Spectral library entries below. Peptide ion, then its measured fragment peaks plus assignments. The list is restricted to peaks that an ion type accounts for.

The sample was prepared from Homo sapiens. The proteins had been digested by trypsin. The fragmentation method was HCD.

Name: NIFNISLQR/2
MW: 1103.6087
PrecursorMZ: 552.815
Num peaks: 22
120.081 25 immonium F
173.129 3 internal IS-CO
175.119 11 y1
183.113 13 internal IS-H2O
200.140 100 a2
201.124 2 internal IS
228.134 24 b2
233.165 9 internal IF-CO
234.123 1 internal FN-CO
242.151 1 internal LQ
261.160 2 internal IF
262.119 9 internal FN
286.151 6 y2-NH3
303.177 2 y2
375.204 3 b3
416.261 6 y3
503.294 28 y4
616.377 16 y5
713.389 3 y6-NH3
730.423 36 y6
860.460 6 y7-NH3
877.491 98 y7
P(correct): 0.99